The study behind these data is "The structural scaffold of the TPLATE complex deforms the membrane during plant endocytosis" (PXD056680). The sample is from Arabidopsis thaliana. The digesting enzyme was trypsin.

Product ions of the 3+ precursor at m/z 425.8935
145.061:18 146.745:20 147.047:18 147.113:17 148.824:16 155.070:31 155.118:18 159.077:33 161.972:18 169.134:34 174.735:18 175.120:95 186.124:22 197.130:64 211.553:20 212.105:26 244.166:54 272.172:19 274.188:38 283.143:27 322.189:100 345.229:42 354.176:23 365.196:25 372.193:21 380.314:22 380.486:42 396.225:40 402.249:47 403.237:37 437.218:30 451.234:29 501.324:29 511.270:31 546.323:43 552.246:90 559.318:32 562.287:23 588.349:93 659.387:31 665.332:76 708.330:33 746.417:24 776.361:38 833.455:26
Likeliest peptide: AAASAASSASVQVR, 0.99
Chemical formula: C51H90N18O20; Calculated monoisotopic mass: 1274.6579 Da; Error: +0.6 ppm; Intensity explained: 31%; Peptide ends: one end was not made by the enzyme
Fragment annotation:
145.061 18 n/a
146.745 20 n/a
147.047 18 n/a
147.113 17 n/a
148.824 16 n/a
155.070 31 n/a
155.118 18 n/a
159.077 33 n/a
161.972 18 n/a
169.134 34 n/a
174.735 18 n/a
175.120 95 y1
186.124 22 a3
197.130 64 n/a
211.553 20 n/a
212.105 26 n/a
244.166 54 n/a
272.172 19 n/a
274.188 38 y2
283.143 27 b4-H2O
322.189 100 n/a
345.229 42 n/a
354.176 23 b5-H2O
365.196 25 y7-NH3^2+
372.193 21 b5
380.314 22 n/a
380.486 42 n/a
396.225 40 n/a
402.249 47 y3
403.237 37 n/a
437.218 30 n/a
451.234 29 n/a
501.324 29 y4
511.270 31 n/a
546.323 43 n/a
552.246 90 n/a
559.318 32 n/a
562.287 23 n/a
588.349 93 y5
659.387 31 y6
665.332 76 n/a
708.330 33 n/a
746.417 24 y7
776.361 38 n/a
833.455 26 y8